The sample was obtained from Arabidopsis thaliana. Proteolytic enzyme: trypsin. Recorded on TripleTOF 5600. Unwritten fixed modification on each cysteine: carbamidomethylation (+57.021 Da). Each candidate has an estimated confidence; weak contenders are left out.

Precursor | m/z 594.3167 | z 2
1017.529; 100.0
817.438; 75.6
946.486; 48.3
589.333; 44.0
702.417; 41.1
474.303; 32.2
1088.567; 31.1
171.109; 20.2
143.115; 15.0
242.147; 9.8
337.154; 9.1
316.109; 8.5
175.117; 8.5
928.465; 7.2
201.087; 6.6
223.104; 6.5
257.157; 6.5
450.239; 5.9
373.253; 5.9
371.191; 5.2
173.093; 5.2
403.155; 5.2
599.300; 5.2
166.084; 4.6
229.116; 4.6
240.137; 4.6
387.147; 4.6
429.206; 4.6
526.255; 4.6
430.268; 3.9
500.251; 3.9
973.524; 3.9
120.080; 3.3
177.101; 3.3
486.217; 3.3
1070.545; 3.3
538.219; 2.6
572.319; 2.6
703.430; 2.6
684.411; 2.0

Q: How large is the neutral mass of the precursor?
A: 1186.619 Da. Working: subtract the proton mass 1.00728 from the m/z, then multiply by 2.

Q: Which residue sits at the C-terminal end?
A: R (arginine).

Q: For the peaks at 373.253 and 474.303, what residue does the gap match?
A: A difference of 101.050 is observed; it matches threonine (T), residue mass 101.048.

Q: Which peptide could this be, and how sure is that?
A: VAAEDIDTVVR - secure

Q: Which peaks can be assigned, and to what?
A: y1 +R at 175.12, y3 +VV at 373.25, y4 +T at 474.30, y5 +D at 589.33, y6 +I at 702.42, y7 +D at 817.44, y8 +E at 946.49, y9 +A at 1017.53, y10 +A at 1088.57, b3 +VAA at 242.15, b4 +E at 371.19, b5 +D at 486.22, b6 +I at 599.30, y2-NH3 at 257.16, y6-H2O at 684.41, y8-H2O at 928.47, y9-H2O(2+) at 500.25, y10-H2O at 1070.55, int AE-CO at 173.09, int AE at 201.09, int DI at 229.12, int AAED at 387.15

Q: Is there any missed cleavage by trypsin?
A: There are none.